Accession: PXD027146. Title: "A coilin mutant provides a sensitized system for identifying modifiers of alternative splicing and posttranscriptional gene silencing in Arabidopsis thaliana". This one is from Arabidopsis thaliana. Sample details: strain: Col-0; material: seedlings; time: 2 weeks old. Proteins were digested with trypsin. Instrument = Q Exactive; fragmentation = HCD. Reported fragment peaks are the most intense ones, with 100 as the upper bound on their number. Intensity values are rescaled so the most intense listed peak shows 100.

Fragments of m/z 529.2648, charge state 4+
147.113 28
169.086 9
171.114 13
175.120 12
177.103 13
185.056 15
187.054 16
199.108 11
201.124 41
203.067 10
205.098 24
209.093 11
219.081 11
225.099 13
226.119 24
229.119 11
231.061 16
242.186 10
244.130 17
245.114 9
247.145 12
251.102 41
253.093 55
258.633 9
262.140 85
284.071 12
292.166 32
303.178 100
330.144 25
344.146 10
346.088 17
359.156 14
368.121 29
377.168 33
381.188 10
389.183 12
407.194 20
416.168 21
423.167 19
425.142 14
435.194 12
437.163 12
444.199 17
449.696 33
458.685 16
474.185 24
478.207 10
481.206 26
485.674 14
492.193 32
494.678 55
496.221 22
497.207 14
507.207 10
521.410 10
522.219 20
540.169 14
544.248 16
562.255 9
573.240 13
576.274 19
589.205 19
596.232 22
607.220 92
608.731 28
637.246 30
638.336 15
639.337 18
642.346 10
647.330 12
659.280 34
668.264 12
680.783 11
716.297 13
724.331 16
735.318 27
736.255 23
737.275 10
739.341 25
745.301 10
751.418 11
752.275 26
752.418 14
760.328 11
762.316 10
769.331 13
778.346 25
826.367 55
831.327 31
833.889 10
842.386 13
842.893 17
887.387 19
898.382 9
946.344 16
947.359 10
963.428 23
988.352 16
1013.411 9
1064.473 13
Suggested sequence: FGIIKGTMTTTHSYTGDQR - firm
Molecular formula: C91H144N26O30S
Calculated mass: 2113.0262 Da
Matched intensity: 18%
Bond coverage: 11 of 18
Measured neutral mass: 2113.030 Da
Residues the ladder does not order: F1-G2, G6-T9, T15-D17
Assigned peaks: 175.120: y1, 177.103: a2, 205.098: b2, 303.178: y2, 389.183: y10+++, 576.274: y5, 739.341: y6, 769.331: y14-H2O++, 778.346: y14++, 826.367: y7, 833.889: y15-NH3++, 842.386: y15++, 842.893: y15++ isotope, 963.428: y8, 1064.473: y9